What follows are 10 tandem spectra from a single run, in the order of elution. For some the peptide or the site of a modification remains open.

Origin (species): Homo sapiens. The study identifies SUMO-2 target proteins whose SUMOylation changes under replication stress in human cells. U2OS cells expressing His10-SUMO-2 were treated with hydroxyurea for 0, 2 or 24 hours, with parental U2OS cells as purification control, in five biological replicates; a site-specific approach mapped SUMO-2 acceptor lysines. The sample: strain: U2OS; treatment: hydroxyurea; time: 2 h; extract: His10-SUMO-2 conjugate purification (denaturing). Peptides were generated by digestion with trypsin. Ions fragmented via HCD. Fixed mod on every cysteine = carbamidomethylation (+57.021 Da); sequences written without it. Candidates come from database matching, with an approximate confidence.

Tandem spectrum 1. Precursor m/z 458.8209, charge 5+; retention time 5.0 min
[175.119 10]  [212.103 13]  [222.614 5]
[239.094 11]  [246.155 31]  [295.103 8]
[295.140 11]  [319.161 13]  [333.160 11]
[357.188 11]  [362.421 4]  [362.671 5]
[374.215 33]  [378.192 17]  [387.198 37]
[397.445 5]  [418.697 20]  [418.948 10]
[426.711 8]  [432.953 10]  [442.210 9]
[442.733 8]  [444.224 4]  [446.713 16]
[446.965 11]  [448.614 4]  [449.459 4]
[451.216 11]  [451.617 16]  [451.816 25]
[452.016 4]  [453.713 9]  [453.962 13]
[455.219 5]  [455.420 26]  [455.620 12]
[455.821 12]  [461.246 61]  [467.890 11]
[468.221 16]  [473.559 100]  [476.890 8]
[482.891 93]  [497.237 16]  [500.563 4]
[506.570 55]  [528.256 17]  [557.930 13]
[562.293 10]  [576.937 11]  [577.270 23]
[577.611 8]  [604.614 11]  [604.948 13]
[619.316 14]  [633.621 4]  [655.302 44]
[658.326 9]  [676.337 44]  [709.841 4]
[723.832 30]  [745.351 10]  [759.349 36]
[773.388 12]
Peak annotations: {"175.12": "y(1)", "212.10": "int. PGG", "222.61": "y(4)-NH3++", "246.16": "y(2)", "333.16": "b(6)++", "357.19": "y(3)-NH3", "374.22": "y(3)", "378.19": "y(8)-H2O++", "387.20": "y(8)++", "444.22": "y(4)-NH3", "455.22": "parent-H2O^5", "455.42": "parent-NH3^5", "455.62": "parent-NH3^5 13C", "455.82": "parent-NH3^5 13C2", "461.25": "y(4)", "482.89": "b(13)+++", "506.57": "b(14)+++", "528.26": "b(5)", "557.93": "b(16)+++", "562.29": "y(5)", "576.94": "b(17)+++", "619.32": "y(6)", "655.30": "b(12)++", "658.33": "y(7)-H2O", "676.34": "y(7)", "723.83": "b(13)++", "759.35": "b(14)++", "773.39": "y(8)"}
Plausible peptides:
1. AQRGDHSSREQGHAPGGTSQAR, 99%
Chemical formula: C89H144N38O34 | Backbone bonds with an ion: 12 of 21 | Protein's organism: Homo sapiens

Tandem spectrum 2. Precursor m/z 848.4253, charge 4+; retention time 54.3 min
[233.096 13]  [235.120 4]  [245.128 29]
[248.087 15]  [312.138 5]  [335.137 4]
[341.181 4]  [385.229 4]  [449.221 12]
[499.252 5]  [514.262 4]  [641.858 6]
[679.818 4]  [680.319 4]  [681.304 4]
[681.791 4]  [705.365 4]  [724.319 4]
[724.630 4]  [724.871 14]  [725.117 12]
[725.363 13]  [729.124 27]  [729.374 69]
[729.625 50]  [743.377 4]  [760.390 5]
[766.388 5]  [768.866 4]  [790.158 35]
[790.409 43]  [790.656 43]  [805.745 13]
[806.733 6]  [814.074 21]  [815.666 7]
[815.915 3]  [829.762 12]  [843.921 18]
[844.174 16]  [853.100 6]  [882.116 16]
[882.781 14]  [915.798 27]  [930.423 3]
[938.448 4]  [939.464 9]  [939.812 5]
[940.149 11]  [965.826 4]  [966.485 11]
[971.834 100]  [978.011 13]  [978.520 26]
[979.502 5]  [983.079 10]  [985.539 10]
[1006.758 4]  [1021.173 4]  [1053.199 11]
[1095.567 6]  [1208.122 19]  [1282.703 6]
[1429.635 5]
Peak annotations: {"233.10": "b(2)", "312.14": "b(3)-H2O", "499.25": "int. PATSAA", "514.26": "int. PFPAT", "641.86": "y(12)++", "743.38": "y(7)-NH3", "760.39": "y(7)", "805.75": "y(23)+++", "843.92": "parent-NH3++++", "844.17": "parent-NH3++++ 13C", "853.10": "y(25)+++", "882.12": "y(26)+++", "915.80": "y(27)+++", "939.46": "y(28)+++", "971.83": "y(29)+++", "978.01": "y(19)++", "978.52": "y(19)++ 13C", "985.54": "y(9)", "1053.20": "y(31)+++", "1208.12": "y(23)++", "1282.70": "y(12)"}
Plausible peptides:
1. MTPFPATSAAPEPHPSTSTAQPVTPKPTSQATR selected as M+1, 90%
Chemical formula: C147H233N41O49S | Backbone bonds with an ion: 11 of 32 | Protein's organism: Homo sapiens

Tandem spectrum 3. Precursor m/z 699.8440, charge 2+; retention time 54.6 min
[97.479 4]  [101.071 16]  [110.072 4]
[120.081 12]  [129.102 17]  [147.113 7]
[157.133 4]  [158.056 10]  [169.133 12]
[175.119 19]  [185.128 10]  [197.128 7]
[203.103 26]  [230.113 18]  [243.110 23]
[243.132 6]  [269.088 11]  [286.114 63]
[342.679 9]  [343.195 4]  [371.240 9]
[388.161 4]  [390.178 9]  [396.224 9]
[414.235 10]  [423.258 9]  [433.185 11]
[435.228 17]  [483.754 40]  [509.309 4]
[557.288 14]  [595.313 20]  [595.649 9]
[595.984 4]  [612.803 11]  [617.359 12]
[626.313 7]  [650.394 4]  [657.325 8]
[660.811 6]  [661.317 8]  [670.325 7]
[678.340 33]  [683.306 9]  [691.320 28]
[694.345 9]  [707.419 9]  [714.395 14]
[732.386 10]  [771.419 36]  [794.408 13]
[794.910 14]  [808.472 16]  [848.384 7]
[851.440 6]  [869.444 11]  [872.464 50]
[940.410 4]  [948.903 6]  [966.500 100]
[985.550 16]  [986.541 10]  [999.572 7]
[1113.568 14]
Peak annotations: {"101.07": "imm. Q", "110.07": "imm. H", "120.08": "imm. F", "158.06": "b(1)", "175.12": "y(1)", "243.13": "int. EI", "269.09": "b(2)-NH3", "286.11": "b(2)", "433.19": "b(3)", "435.23": "y(7)++", "483.75": "y(8)++", "557.29": "y(9)++", "612.80": "y(10)-NH3++", "617.36": "y(5)", "691.32": "parent-NH3++", "732.39": "y(6)", "851.44": "y(7)-H2O", "869.44": "y(7)", "966.50": "y(8)", "1113.57": "y(9)"}
Plausible peptides:
1. [Carbamyl]-NQFPHDSEIIR, 99%
Chemical formula: C60H91N19O20 | Backbone bonds with an ion: 7 of 10 | Protein's organism: Homo sapiens

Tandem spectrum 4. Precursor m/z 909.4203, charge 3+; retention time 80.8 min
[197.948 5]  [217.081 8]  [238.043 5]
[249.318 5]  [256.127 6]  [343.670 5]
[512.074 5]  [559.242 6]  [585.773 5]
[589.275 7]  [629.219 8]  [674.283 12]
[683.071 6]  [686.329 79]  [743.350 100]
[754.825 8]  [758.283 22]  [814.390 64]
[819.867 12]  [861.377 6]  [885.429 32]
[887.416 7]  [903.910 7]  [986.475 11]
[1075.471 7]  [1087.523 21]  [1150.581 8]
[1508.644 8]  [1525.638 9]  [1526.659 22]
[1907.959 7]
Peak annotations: {"217.08": "int. SE", "343.67": "y(6)++", "589.28": "y(5)", "674.28": "b(7)-NH3", "686.33": "y(6)", "743.35": "y(7)", "814.39": "y(8)", "885.43": "y(9)", "986.48": "y(10)", "1087.52": "y(11)", "1508.64": "b(15)-NH3", "1525.64": "b(15)"}
Plausible peptides:
1. ALNDGGYGPYSDVSEITTAAGPPGQCK selected as M+1, 90%
Chemical formula: C116H177N31O43S | Backbone bonds with an ion: 8 of 26 | Protein's organism: Homo sapiens

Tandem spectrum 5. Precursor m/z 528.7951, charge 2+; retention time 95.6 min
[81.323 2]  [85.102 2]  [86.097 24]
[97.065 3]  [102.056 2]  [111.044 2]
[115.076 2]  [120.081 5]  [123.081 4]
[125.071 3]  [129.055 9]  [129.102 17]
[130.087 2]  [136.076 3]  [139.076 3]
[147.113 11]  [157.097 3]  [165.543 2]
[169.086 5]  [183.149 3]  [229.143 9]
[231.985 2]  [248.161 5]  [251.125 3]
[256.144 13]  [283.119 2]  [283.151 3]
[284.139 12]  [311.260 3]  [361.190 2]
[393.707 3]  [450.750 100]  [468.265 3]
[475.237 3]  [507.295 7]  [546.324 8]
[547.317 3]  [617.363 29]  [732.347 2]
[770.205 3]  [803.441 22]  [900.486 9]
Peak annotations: {"86.10": "imm. L/I", "129.10": "a(1)", "130.09": "y(1)-NH3", "147.11": "y(1)", "157.10": "b(1)", "248.16": "y(2)", "256.14": "int. PW-CO", "284.14": "int. PW", "393.71": "y(7)-NH3++", "450.75": "y(8)++", "546.32": "y(5)", "617.36": "y(6)", "803.44": "y(7)", "900.49": "y(8)"}
Plausible peptides:
1. [Carbamyl]-LPWAGQLTK, 99%
Chemical formula: C49H77N13O13 | Backbone bonds with an ion: 6 of 8 | Protein's organism: Homo sapiens

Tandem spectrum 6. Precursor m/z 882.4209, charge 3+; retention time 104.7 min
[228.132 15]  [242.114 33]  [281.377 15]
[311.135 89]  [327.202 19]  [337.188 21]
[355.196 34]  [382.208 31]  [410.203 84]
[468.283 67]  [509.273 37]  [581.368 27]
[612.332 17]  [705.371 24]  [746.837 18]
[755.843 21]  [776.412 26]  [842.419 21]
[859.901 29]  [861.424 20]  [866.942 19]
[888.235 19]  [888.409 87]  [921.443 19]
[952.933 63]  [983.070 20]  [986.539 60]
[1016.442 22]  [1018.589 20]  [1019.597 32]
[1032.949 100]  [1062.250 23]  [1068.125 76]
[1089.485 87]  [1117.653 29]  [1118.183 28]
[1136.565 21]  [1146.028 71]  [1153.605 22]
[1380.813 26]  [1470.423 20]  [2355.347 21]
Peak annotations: {"242.11": "b(3)", "327.20": "a(4)", "337.19": "b(4)-H2O", "355.20": "b(4)", "468.28": "b(5)", "581.37": "b(6)", "705.37": "y(6)", "776.41": "y(7)", "859.90": "y(15)++", "888.41": "y(16)++", "952.93": "y(17)++", "1032.95": "y(18)++", "1089.49": "y(19)++", "1146.03": "y(20)++"}
Plausible peptides:
1. PGSLLLCEGPCCGAFHLACLGLSR, 90%
Chemical formula: C112H181N33O33S4 | Backbone bonds with an ion: 9 of 23 | Protein's organism: Homo sapiens

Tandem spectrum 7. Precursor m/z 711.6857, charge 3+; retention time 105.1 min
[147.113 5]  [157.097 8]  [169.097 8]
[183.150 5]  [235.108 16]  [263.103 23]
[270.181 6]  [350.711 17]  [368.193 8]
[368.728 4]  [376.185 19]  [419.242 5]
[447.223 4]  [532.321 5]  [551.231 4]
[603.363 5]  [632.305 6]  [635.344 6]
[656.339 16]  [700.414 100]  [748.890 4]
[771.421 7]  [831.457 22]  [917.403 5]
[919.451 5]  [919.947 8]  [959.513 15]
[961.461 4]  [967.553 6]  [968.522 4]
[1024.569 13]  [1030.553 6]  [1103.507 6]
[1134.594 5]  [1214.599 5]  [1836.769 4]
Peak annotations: {"169.10": "int. PA", "235.11": "a(2)", "263.10": "b(2)", "350.71": "y(6)++", "368.19": "int. PAAQ", "376.19": "b(3)", "419.24": "y(3)", "447.22": "b(4)", "532.32": "y(4)", "603.36": "y(5)", "632.31": "b(6)", "700.41": "y(6)", "831.46": "y(7)", "917.40": "b(9)-H2O", "959.51": "y(8)", "1030.55": "y(9)", "1103.51": "b(11)"}
Plausible peptides:
1. DFLAGQSDTPAAQMPALFPR, 99%
Chemical formula: C95H145N25O29S | Backbone bonds with an ion: 11 of 19 | Protein's organism: Homo sapiens

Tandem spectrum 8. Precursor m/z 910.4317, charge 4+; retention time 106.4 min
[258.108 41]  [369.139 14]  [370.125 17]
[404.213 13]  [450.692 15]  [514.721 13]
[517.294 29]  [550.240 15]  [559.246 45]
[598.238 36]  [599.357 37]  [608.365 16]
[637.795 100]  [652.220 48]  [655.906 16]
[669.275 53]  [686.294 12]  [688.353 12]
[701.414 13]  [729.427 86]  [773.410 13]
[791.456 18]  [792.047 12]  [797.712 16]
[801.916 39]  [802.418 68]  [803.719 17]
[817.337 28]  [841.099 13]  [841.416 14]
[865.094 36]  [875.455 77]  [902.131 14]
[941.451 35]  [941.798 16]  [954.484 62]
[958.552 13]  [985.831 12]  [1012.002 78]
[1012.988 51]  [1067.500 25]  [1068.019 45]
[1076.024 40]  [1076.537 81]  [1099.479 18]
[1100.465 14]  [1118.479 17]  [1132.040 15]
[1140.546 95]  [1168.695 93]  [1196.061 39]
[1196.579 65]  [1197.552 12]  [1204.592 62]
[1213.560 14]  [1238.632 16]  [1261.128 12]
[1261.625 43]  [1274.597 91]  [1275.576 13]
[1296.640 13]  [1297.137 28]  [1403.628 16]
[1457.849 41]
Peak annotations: {"258.11": "b(2)", "369.14": "b(3)-H2O", "370.13": "b(3)-NH3", "598.24": "b(5)-NH3", "669.28": "b(6)-NH3", "686.29": "b(6)", "688.35": "y(13)++", "773.41": "y(15)++", "801.92": "y(16)++", "802.42": "y(16)++ 13C", "817.34": "b(7)", "841.10": "y(24)+++", "875.46": "y(17)++", "954.48": "y(19)++", "1012.00": "y(20)++", "1067.50": "y(21)-NH3++", "1076.02": "y(21)++", "1099.48": "b(10)-H2O", "1100.47": "b(10)-NH3", "1132.04": "y(22)-NH3++", "1140.55": "y(22)++", "1196.06": "y(23)-NH3++", "1204.59": "y(23)++", "1213.56": "b(11)-NH3", "1238.63": "y(12)", "1261.13": "y(24)++", "1261.63": "y(24)++ 13C", "1296.64": "y(25)++", "1297.14": "y(25)++ 13C"}
Plausible peptides:
1. QEELDAMTQALQEQDSAFGAVHAQMHAAVGQLGR selected as M+1, 80%
2. another sequence or form, 20%

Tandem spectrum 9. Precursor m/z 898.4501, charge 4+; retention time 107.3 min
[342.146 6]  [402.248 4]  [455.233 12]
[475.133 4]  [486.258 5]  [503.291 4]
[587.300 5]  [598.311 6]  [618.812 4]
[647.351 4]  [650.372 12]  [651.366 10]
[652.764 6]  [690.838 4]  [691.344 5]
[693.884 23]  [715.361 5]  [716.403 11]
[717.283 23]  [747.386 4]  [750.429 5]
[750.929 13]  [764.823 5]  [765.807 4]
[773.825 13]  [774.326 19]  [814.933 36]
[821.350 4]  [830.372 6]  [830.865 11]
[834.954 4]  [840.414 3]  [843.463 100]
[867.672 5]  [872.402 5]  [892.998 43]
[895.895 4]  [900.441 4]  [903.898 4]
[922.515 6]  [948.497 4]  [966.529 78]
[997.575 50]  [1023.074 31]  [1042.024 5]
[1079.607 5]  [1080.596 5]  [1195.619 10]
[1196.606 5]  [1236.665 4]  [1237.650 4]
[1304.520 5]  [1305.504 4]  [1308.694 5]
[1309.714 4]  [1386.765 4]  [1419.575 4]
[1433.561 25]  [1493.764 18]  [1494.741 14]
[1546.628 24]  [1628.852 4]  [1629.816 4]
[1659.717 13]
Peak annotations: {"402.25": "y(3)", "475.13": "int. DEDD", "486.26": "b(4)", "587.30": "b(5)", "650.37": "y(12)++", "652.76": "b(11)++", "693.88": "y(13)++", "715.36": "b(6)", "716.40": "y(6)", "717.28": "b(12)++", "750.43": "y(14)++", "764.82": "b(13)-H2O++", "773.83": "b(13)++", "774.33": "b(13)++ 13C", "821.35": "b(14)-H2O++", "830.37": "b(14)++", "834.95": "y(16)-NH3++", "843.46": "y(16)++", "893.00": "y(17)++", "903.90": "b(15)++", "966.53": "y(18)++", "997.58": "y(9)", "1023.07": "y(19)++", "1079.61": "y(20)++", "1304.52": "b(11)", "1386.77": "y(13)", "1433.56": "b(12)", "1493.76": "y(27)-H2O++", "1546.63": "b(13)", "1659.72": "b(14)"}
Plausible peptides:
1. KVEETQDEDDDELIFVGEISSSKPAISNILNR, 90%
Chemical formula: C153H248N40O59 | Backbone bonds with an ion: 15 of 31 | Protein's organism: Homo sapiens

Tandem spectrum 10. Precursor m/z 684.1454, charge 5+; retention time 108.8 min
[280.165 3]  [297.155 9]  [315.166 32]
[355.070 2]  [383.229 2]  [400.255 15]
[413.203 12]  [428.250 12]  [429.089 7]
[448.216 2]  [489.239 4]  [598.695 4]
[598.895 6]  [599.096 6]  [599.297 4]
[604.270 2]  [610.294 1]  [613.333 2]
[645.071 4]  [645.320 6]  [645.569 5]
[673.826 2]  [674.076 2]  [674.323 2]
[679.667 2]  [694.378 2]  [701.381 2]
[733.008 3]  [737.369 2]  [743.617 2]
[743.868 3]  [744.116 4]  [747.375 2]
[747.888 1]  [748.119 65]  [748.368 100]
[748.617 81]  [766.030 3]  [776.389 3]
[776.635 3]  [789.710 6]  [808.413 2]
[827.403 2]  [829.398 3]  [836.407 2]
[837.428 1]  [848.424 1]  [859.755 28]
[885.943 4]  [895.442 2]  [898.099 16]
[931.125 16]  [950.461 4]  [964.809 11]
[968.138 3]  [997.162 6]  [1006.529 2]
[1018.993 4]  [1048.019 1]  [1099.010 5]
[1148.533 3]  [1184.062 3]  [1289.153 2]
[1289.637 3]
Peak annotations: {"297.16": "b(3)-H2O", "315.17": "b(3)", "400.26": "a(4)", "413.20": "int. PTVD", "428.25": "b(4)", "448.22": "y(7)++", "489.24": "y(4)", "604.27": "y(5)", "679.67": "y(16)+++", "733.01": "y(17)+++", "766.03": "y(18)+++", "789.71": "y(19)+++", "827.40": "y(20)+++", "829.40": "y(13)++", "859.76": "y(21)+++", "885.94": "y(14)++", "898.10": "y(22)+++", "931.13": "y(23)+++", "950.46": "y(15)++", "964.81": "y(24)+++", "997.16": "y(25)+++", "1099.01": "y(17)++", "1148.53": "y(18)++", "1184.06": "y(19)++"}
Plausible peptides:
1. LSNLPTVDPIAVCHELYNTIRDYKDEQGR, 99%
Chemical formula: C148H234N42O49S | Backbone bonds with an ion: 17 of 28 | Protein's organism: Homo sapiens